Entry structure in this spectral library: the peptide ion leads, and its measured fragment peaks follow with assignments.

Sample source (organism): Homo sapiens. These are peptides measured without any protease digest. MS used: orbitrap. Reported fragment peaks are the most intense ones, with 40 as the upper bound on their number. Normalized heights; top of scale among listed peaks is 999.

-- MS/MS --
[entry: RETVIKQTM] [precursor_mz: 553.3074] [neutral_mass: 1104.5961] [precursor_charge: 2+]
m/e | Relative intensity | Annotation
----- | ----- | -----
84.05 | 97 | Imm-E-H2O
84.08 | 204 | Imm-K-NH3
86.10 | 121 | Imm-L/I
101.07 | 178 | Imm-Q
104.05 | 45 | Imm-M
110.07 | 61 | 
120.08 | 90 | 
129.10 | 301 | 
150.06 | 152 | y(1)
173.09 | 38 | 
195.11 | 44 | 
201.09 | 41 | 
219.15 | 52 | 
230.11 | 44 | int. QT
251.11 | 195 | y(2)
361.15 | 112 | y(3)-H2O
464.79 | 45 | 
486.27 | 134 | b(4)
487.79 | 49 | 
507.26 | 53 | y(4)
511.18 | 44 | 
521.80 | 40 | 
535.79 | 41 | 
571.36 | 191 | a(5)
599.35 | 572 | b(5)
616.38 | 232 | 
710.42 | 56 | b(6)-NH3
727.45 | 786 | b(6)
744.47 | 108 | 
810.48 | 61 | 
820.47 | 59 | y(7)
827.51 | 56 | a(7)
837.49 | 624 | 
845.52 | 38 | 
855.51 | 556 | b(7)
856.50 | 40 | 
938.54 | 148 | b(8)-H2O
956.56 | 280 | b(8)
1087.59 | 278 | 
1105.62 | 999 | 
Probability correct: 0.99

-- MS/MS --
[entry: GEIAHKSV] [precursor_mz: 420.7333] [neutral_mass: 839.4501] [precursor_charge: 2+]
m/e | Relative intensity | Annotation
----- | ----- | -----
71.09 | 91 | 
84.08 | 211 | Imm-K-NH3
86.10 | 999 | Imm-L/I
104.07 | 61 | 
110.07 | 295 | Imm-H
118.09 | 88 | y(1)
129.10 | 244 | 
139.12 | 84 | 
141.07 | 262 | 
143.16 | 334 | 
149.02 | 94 | 
159.08 | 443 | a(2)
174.06 | 63 | 
175.09 | 72 | 
187.07 | 506 | b(2)
205.12 | 102 | y(2)
209.10 | 221 | int. AH
266.16 | 226 | int. HK
271.16 | 88 | y(5)^2
287.04 | 97 | 
300.16 | 129 | b(3)
305.05 | 104 | 
322.19 | 118 | int. IAH
333.21 | 313 | y(3)
337.20 | 142 | int. AHK
353.20 | 224 | int. HKS
353.53 | 61 | 
371.20 | 145 | 
414.88 | 72 | 
424.23 | 86 | 
450.28 | 132 | int. IAHK
470.27 | 310 | y(4)
508.25 | 68 | b(5)
537.31 | 86 | 
541.31 | 471 | y(5)
636.35 | 96 | b(6)
654.39 | 585 | y(6)
741.39 | 101 | 
765.43 | 179 | y(7)-H2O
840.46 | 717 | precursor
Probability correct: 0.99

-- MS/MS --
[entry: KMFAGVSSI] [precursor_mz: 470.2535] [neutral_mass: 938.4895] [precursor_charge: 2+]
m/e | Relative intensity | Annotation
----- | ----- | -----
70.07 | 225 | 
72.08 | 359 | Imm-V
74.06 | 34 | 
84.08 | 359 | Imm-K-NH3
86.10 | 999 | Imm-L/I
102.06 | 48 | 
110.07 | 57 | 
118.09 | 50 | 
120.08 | 110 | Imm-F
129.07 | 35 | int. AG
129.10 | 242 | 
132.10 | 551 | y(1)
136.08 | 105 | 
143.12 | 106 | 
147.08 | 54 | int. SS-CO
157.06 | 37 | int. SS-H2O
171.11 | 45 | 
173.13 | 151 | 
175.07 | 122 | int. SS
187.11 | 50 | int. VS
199.18 | 59 | 
201.12 | 67 | y(2)-H2O
219.13 | 319 | y(2)
224.14 | 35 | 
270.15 | 118 | 
306.17 | 51 | y(3)
347.21 | 49 | 
375.20 | 49 | int. FAGV
389.21 | 55 | b(3)-H2O
478.25 | 71 | b(4)
535.27 | 185 | b(5)
558.34 | 36 | 
606.34 | 56 | a(6)
634.34 | 205 | b(6)
703.36 | 74 | b(7)-H2O
721.37 | 71 | b(7)
769.33 | 60 | 
790.39 | 49 | b(8)-H2O
808.40 | 62 | b(8)
939.37 | 75 | 
Probability correct: 0.99

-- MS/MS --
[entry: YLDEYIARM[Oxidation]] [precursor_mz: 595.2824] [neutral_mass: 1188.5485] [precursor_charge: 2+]
m/e | Relative intensity | Annotation
----- | ----- | -----
84.08 | 25 | 
86.10 | 205 | Imm-L/I
110.07 | 79 | 
129.10 | 52 | 
136.08 | 999 | Imm-Y
168.06 | 27 | 
218.11 | 30 | 
229.12 | 30 | int. LD
245.08 | 65 | int. DE
249.16 | 822 | a(2)
277.16 | 167 | b(2)
322.15 | 37 | y(2)
329.19 | 48 | y(3)-CH4SO
358.16 | 27 | int. LDE
392.18 | 96 | b(3)
408.14 | 62 | int. DEY
442.28 | 62 | y(4)-CH4SO
443.73 | 25 | 
486.27 | 35 | 
506.28 | 184 | y(4)
521.23 | 35 | b(4)
605.34 | 153 | y(5)-CH4SO
669.34 | 235 | y(5)
719.39 | 43 | 
734.39 | 158 | y(6)-CH4SO
748.36 | 35 | 
785.38 | 191 | 
798.38 | 182 | y(6)
821.37 | 34 | 
849.41 | 692 | y(7)-CH4SO
888.42 | 96 | 
895.39 | 57 | y(7)-H2O
913.41 | 654 | y(7)
930.43 | 148 | 
958.42 | 393 | 
962.50 | 86 | y(8)-CH4SO
1026.49 | 81 | y(8)
1057.49 | 97 | 
1075.50 | 30 | 
1188.58 | 120 | 
Probability correct: 0.99

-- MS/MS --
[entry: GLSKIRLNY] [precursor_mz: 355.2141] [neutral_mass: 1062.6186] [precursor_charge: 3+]
m/e | Relative intensity | Annotation
----- | ----- | -----
84.08 | 140 | Imm-K-NH3
86.10 | 703 | Imm-L/I
87.06 | 31 | Imm-N
91.06 | 408 | 
119.05 | 71 | 
120.08 | 129 | 
129.10 | 466 | 
136.08 | 999 | Imm-Y
143.12 | 837 | a(2)
165.06 | 119 | 
171.11 | 139 | b(2)
182.08 | 120 | y(1)
216.13 | 92 | int. SK
244.21 | 51 | 
268.98 | 59 | 
285.01 | 518 | 
303.02 | 164 | 
334.21 | 52 | 
337.03 | 449 | 
373.08 | 201 | 
403.75 | 30 | y(6)^2
424.26 | 36 | 
424.75 | 116 | 
433.27 | 61 | b(8)-NH3^2
438.75 | 37 | y(7)-NH3^2
442.27 | 73 | 
485.32 | 25 | int. SKIR
497.32 | 71 | int. IRLN
498.31 | 81 | 
565.31 | 66 | y(4)
625.41 | 26 | 
655.42 | 83 | b(6)
661.36 | 69 | y(5)-NH3
678.39 | 329 | y(5)
695.42 | 46 | 
712.45 | 215 | 
713.44 | 306 | 
830.49 | 91 | 
882.54 | 293 | 
893.52 | 163 | y(7)
Probability correct: 0.99